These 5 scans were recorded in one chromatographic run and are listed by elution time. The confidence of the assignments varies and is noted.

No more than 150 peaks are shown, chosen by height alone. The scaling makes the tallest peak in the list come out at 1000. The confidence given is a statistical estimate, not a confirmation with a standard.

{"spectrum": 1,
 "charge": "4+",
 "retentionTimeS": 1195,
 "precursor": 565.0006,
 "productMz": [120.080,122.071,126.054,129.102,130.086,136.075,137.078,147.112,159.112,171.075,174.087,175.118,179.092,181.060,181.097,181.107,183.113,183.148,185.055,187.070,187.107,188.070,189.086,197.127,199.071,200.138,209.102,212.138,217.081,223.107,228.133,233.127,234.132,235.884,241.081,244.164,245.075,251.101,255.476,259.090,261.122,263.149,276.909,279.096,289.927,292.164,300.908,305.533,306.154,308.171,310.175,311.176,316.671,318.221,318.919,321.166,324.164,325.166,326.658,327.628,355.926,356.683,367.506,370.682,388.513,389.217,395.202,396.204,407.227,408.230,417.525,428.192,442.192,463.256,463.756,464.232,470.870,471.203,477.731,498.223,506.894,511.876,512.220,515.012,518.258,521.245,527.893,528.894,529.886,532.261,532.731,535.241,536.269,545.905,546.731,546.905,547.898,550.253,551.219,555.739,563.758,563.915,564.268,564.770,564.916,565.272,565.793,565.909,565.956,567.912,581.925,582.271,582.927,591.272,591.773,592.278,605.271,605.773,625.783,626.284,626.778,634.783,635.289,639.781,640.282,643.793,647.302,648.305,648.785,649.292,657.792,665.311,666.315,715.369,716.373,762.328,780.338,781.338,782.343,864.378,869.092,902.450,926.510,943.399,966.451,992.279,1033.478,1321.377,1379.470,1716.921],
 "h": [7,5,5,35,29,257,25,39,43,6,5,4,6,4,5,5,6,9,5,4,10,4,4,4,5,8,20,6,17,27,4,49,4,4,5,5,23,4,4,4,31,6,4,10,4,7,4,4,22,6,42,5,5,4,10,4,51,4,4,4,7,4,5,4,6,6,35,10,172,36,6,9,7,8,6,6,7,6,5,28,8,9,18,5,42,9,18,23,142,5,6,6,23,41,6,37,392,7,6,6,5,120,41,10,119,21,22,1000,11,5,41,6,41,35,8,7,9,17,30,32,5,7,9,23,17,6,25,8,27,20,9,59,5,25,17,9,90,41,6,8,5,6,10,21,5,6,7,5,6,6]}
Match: SVHAVHS(+27.99)HADGTSYDEEPYK (prob. 60%); or SVHAVHSHADGT(+27.99)SYDEEPYK (prob. 15%); or SVHAVHSHADGTS(+27.99)YDEEPYK (prob. 10%); or something unlisted (prob. 15%)
Peak annotations, taking the likeliest candidate: 147.112 (y1), 310.175 (y2), 407.227 (y3), 536.269 (y4), 665.311 (y5), 780.338 (y6), 943.399 (y7), 187.107 (b2), 324.164 (b3), 395.202 (b4), 477.731 (b9(2+)), 535.241 (b10(2+)), 657.792 (b13(2+)), 129.102 (y1-H2O), 130.086 (y1-NH3), 292.164 (y2-H2O), 389.217 (y3-H2O), 518.258 (y4-H2O), 647.302 (y5-H2O), 762.328 (y6-H2O), 306.154 (b3-H2O), 605.271 (b12-H2O(2+)), 648.785 (b13-H2O(2+)), 159.112 (a2), 171.075 (int TS-H2O), 181.107 (int HA-CO), 187.070 (int AD), 189.086 (int TS), 209.102 (int HA), 217.081 (int DE-CO), 223.107 (int SY-CO), 233.127 (int PY-CO), 241.081 (int EE-H2O), 245.075 (int DE), 251.101 (int SY), 259.090 (int EE), 261.122 (int PY), 279.096 (int YD), 308.171 (int VHA), 136.075 (immonium Y), 137.078 (immonium Y M+1), 234.132 (int PY-CO M+1), 311.176 (y2 M+1), 325.166 (b3 M+1), 396.204 (b4 M+1), 408.230 (y3 M+1), 648.305 (y5-H2O M+1), 649.292 (b13-H2O(2+) M+1), 666.315 (y5 M+1), 781.338 (y6 M+1), 782.343 (y6 M+2)

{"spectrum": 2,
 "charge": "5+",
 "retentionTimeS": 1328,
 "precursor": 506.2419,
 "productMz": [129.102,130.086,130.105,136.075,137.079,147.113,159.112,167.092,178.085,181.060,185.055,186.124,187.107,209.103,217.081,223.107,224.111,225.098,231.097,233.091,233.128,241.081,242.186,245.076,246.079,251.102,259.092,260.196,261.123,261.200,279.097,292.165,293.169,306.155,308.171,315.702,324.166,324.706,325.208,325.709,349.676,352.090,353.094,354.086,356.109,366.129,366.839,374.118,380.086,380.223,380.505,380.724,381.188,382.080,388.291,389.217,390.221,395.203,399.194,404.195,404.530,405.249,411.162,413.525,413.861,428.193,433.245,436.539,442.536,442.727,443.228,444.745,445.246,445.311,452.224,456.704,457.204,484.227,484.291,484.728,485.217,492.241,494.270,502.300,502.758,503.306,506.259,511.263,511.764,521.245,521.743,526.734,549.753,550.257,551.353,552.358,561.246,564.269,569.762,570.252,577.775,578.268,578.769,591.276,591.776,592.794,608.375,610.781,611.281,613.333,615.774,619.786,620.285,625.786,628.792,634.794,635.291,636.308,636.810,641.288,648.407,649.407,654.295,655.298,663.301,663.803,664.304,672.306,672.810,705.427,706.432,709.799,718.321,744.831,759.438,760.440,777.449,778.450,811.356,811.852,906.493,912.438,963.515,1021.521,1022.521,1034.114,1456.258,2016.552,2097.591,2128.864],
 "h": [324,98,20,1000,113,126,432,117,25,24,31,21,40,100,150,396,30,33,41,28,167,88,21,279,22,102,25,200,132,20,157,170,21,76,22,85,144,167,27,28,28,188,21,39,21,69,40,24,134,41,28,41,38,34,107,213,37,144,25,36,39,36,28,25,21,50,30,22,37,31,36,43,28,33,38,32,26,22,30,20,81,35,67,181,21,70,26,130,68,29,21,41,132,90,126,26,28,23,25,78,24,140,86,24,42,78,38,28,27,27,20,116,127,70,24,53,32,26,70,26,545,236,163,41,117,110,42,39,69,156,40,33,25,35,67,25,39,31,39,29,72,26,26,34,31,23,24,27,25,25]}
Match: SVHAVH(+57.02)SHADGTSYDEEPYKIK (prob. 35%); or SVHAVHSH(+57.02)ADGTSYDEEPYKIK (prob. 35%); or something unlisted (prob. 30%)
Peak annotations, taking the likeliest candidate: 147.113 (y1), 260.196 (y2), 388.291 (y3), 551.353 (y4), 648.407 (y5), 324.706 (y5(2+)), 777.449 (y6), 906.493 (y7), 1021.521 (y8), 511.263 (y8(2+)), 592.794 (y9(2+)), 636.308 (y10(2+)), 187.107 (b2), 324.166 (b3), 395.203 (b4), 494.270 (b5), 912.438 (b8), 492.241 (b9(2+)), 549.753 (b10(2+)), 366.839 (b10(3+)), 578.268 (b11(2+)), 628.792 (b12(2+)), 672.306 (b13(2+)), 811.356 (b15(2+)), 129.102 (y1-H2O), 130.086 (y1-NH3), 242.186 (y2-H2O), 759.438 (y6-H2O), 380.223 (y6-H2O(2+)), 444.745 (y7-H2O(2+)), 306.155 (b3-H2O), 619.786 (b12-H2O(2+)), 663.301 (b13-H2O(2+)), 744.831 (b14-H2O(2+)), 159.112 (a2), 209.103 (int HA), 217.081 (int DE-CO), 223.107 (int SY-CO), 225.098 (int SH), 231.097 (int EE-CO), 233.091 (int SY-H2O), 233.128 (int PY-CO), 241.081 (int EE-H2O), 245.076 (int DE), 251.102 (int SY), 259.092 (int EE), 261.123 (int PY), 279.097 (int YD), 292.165 (int YK), 308.171 (int VHA), 356.109 (int DEE-H2O), 366.129 (int SYD), 374.118 (int DEE), 381.188 (int VH(+57.02)S), 389.217 (int PYK), 405.249 (int YKI), 411.162 (int SHAD), 452.224 (int AVH(+57.02)S), 502.300 (int PYKI), 136.075 (immonium Y), 130.105 (y1-H2O M+1), 137.079 (immonium Y M+1), 224.111 (int SY-CO M+1), 246.079 (int DE M+1), 261.200 (y2 M+1), 293.169 (int YK M+1), 325.208 (y5(2+) M+1), 380.724 (y6-H2O(2+) M+1), 390.221 (int PYK M+1), 445.246 (y7-H2O(2+) M+1), 503.306 (int PYKI M+1), 511.764 (y8(2+) M+1), 550.257 (b10(2+) M+1), 552.358 (y4 M+1), 578.769 (b11(2+) M+1), 620.285 (b12-H2O(2+) M+1), 649.407 (y5 M+1), 663.803 (b13-H2O(2+) M+1), 664.304 (b13-H2O(2+) M+2), 760.440 (y6-H2O M+1), 778.450 (y6 M+1), 811.852 (b15(2+) M+1), 1022.521 (y8 M+1)

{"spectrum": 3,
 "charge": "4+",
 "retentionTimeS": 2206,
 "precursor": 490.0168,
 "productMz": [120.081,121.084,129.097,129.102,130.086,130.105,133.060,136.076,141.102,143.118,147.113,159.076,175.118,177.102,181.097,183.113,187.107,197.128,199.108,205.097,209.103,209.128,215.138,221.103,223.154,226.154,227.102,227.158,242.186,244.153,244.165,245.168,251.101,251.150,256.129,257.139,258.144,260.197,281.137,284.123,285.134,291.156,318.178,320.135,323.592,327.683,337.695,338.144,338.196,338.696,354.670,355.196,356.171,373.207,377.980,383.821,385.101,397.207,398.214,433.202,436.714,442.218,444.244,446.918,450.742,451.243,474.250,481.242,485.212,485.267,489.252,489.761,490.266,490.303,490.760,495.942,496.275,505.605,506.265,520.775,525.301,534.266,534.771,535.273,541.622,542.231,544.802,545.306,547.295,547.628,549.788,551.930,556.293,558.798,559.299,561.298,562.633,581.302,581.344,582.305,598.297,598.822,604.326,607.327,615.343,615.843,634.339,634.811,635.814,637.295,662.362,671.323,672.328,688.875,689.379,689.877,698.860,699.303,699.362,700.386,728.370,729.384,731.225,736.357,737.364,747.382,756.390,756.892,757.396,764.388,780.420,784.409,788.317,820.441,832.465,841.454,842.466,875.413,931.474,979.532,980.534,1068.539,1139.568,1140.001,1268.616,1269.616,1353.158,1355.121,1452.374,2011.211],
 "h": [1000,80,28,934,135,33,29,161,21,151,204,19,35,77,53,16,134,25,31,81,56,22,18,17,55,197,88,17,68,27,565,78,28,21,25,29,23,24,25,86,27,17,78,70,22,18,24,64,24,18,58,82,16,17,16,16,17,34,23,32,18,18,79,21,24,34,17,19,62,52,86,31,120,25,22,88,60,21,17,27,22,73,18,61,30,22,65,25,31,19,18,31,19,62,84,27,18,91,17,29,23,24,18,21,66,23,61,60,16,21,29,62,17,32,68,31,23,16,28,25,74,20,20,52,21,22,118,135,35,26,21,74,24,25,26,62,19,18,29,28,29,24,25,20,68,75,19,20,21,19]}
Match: FGIKPE(+57.02)IHHIFHAEPK (prob. 30%); or FGIKPEIH(+57.02)HIFHAEPK (prob. 30%); or FGIKPEIHH(+57.02)IFHAEPK (prob. 5%); or something unlisted (prob. 35%)
Peak annotations, taking the likeliest candidate: 147.113 (y1), 244.165 (y2), 373.207 (y3), 187.107 (y3(2+)), 444.244 (y4), 581.302 (y5), 291.156 (y5(2+)), 728.370 (y6), 841.454 (y7), 756.390 (y12(2+)), 820.441 (y13(2+)), 547.295 (y13(3+)), 205.097 (b2), 318.178 (b3), 729.384 (b6), 979.532 (b8), 558.798 (b9(2+)), 615.343 (b10(2+)), 688.875 (b11(2+)), 129.102 (y1-H2O), 130.086 (y1-NH3), 226.154 (y2-H2O), 355.196 (y3-H2O), 481.242 (y8-NH3(2+)), 698.860 (y11-H2O(2+)), 747.382 (y12-H2O(2+)), 784.409 (b13-NH3(2+)), 177.102 (a2), 199.108 (int EP-CO), 209.103 (int HA), 223.154 (int IH-CO), 227.102 (int EP), 242.186 (int IK), 251.150 (int IH), 256.129 (int PE(+57.02)-CO), 257.139 (int FH-CO), 284.123 (int PE(+57.02)), 285.134 (int FH), 320.135 (int HAE-H2O), 338.144 (int HAE), 356.171 (int FHA), 397.207 (int PE(+57.02)I), 398.214 (int HIF), 485.212 (int FHAE), 525.301 (int IKPE(+57.02)), 534.266 (int PE(+57.02)IH), 535.273 (int HHIF), 671.323 (int PE(+57.02)IHH), 120.081 (immonium F), 121.084 (immonium F M+1), 130.105 (y1-H2O M+1), 227.158 (y2-H2O M+1), 245.168 (y2 M+1), 547.628 (y13(3+) M+1), 559.299 (b9(2+) M+1), 582.305 (y5 M+1), 615.843 (b10(2+) M+1), 672.328 (int PE(+57.02)IHH M+1), 699.362 (y11-H2O(2+) M+1), 756.892 (y12(2+) M+1), 757.396 (y12(2+) M+2), 980.534 (b8 M+1)

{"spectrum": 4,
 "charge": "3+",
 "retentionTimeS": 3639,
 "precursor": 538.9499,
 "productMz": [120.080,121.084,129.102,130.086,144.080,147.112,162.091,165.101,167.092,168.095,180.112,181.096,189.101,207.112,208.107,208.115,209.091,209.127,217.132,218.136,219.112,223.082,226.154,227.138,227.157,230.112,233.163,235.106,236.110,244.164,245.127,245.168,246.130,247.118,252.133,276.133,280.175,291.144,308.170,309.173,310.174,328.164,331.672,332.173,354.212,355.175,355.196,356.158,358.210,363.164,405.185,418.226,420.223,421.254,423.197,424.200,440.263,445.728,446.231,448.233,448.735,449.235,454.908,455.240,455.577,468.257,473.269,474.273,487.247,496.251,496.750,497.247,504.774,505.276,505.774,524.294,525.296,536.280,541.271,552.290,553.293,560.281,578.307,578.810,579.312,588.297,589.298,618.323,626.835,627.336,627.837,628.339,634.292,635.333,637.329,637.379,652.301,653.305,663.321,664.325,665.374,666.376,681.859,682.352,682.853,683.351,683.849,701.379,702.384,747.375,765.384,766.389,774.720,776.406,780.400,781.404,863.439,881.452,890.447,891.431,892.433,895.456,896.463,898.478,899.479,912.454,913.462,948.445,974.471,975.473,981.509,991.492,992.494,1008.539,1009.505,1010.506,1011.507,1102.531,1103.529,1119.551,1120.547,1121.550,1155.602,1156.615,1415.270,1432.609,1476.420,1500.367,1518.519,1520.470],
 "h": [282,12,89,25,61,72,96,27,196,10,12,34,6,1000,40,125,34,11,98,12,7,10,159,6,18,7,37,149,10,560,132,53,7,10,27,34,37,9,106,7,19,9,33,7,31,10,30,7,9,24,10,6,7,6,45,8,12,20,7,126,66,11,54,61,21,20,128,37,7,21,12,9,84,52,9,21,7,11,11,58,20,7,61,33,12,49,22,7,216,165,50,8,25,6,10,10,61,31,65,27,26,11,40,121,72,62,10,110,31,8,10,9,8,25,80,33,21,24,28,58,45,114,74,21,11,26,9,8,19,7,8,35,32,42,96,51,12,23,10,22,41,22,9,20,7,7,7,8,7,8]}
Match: SFQPFIH(+57.02)LDTQPK (prob. 90%)
Peak annotations: 147.112 (y1), 244.164 (y2), 473.269 (y4), 588.297 (y5), 701.379 (y6), 895.456 (y7), 448.233 (y7(2+)), 1008.539 (y8), 504.774 (y8(2+)), 1155.602 (y9), 578.307 (y9(2+)), 626.835 (y10(2+)), 418.226 (y10(3+)), 235.106 (b2), 363.164 (b3), 129.102 (y1-H2O), 130.086 (y1-NH3), 226.154 (y2-H2O), 227.138 (y2-NH3), 354.212 (y3-H2O), 355.196 (y3-NH3), 618.323 (y10-NH3(2+)), 681.859 (y11-H2O(2+)), 682.352 (y11-NH3(2+)), 207.112 (a2), 217.132 (int PF-CO), 230.112 (int TQ), 245.127 (int PF), 276.133 (int FQ), 280.175 (int IH(+57.02)-CO), 308.170 (int IH(+57.02)), 358.210 (int PFI), 421.254 (int IH(+57.02)L), 423.197 (int H(+57.02)LD), 455.240 (int FIH(+57.02)), 536.280 (int IH(+57.02)LD), 552.290 (int PFIH(+57.02)), 665.374 (int PFIH(+57.02)L), 780.400 (int PFIH(+57.02)LD), 120.080 (immonium F), 121.084 (immonium F M+1), 208.115 (a2 M+1), 218.136 (int PF-CO M+1), 227.157 (y2-H2O M+1), 236.110 (b2 M+1), 245.168 (y2 M+1), 246.130 (int PF M+1), 309.173 (int IH(+57.02) M+1), 424.200 (int H(+57.02)LD M+1), 448.735 (y7(2+) M+1), 449.235 (y7(2+) M+2), 474.273 (y4 M+1), 505.276 (y8(2+) M+1), 505.774 (y8(2+) M+2), 553.293 (int PFIH(+57.02) M+1), 578.810 (y9(2+) M+1), 579.312 (y9(2+) M+2), 589.298 (y5 M+1), 627.336 (y10(2+) M+1), 627.837 (y10(2+) M+2), 628.339 (y10(2+) M+3), 666.376 (int PFIH(+57.02)L M+1), 682.853 (y11-NH3(2+) M+1), 683.351 (y11-NH3(2+) M+2), 683.849 (y11-NH3(2+) M+3), 702.384 (y6 M+1), 781.404 (int PFIH(+57.02)LD M+1), 896.463 (y7 M+1)

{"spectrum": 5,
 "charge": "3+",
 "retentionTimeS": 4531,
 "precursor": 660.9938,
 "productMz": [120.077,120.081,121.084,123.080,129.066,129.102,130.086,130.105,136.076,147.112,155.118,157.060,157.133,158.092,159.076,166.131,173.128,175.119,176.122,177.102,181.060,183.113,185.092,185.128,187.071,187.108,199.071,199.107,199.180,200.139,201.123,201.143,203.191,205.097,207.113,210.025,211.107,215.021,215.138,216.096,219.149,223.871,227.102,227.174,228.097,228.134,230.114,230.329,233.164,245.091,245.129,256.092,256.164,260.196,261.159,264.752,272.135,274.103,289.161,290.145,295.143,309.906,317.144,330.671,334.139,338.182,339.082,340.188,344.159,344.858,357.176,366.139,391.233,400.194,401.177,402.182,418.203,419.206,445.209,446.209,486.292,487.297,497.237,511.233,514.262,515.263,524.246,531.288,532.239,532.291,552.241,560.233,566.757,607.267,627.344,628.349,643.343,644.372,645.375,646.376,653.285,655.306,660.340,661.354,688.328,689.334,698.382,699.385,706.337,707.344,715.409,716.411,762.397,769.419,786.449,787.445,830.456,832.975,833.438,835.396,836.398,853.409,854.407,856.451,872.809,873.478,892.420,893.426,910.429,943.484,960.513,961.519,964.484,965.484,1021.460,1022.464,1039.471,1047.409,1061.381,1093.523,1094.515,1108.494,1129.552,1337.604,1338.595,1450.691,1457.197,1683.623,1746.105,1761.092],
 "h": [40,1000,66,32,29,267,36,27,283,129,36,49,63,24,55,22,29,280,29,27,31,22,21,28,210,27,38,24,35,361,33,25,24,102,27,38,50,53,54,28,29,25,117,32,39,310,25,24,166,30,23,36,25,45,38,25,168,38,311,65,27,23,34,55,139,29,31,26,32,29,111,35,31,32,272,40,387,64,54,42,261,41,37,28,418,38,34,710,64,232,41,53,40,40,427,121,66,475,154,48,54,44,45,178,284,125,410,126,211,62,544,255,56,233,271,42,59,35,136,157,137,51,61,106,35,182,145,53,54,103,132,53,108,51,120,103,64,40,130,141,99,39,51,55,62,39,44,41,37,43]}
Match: no reliable match

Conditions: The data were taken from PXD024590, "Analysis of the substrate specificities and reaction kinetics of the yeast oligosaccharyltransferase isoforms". The biological source of the sample is Saccharomyces cerevisiae. The study compares the two isoforms of the yeast oligosaccharyltransferase complex, containing either Ost3p or Ost6p, purified from engineered strains that express only one isoform. Mass spectrometry of the purified complexes measured glycosylation site occupancy (after EndoH treatment) and site-specific glycan profiles on the complex glycoproteins Stt3p, Wbp1p and Ost1p. Kinetic assays with synthetic peptides and lipid-linked oligosaccharides were done separately by UPLC. The sample: strain: BY4742 derivative; material: purified oligosaccharyltransferase complex; genotype: OST3 complex only (ost6 deletion, OST3 overexpression, OST4-1D4 tag); extract: tryptic peptides, EndoH deglycosylated. Cleaved with trypsin. Spectra from Q Exactive, fragmentation method HCD.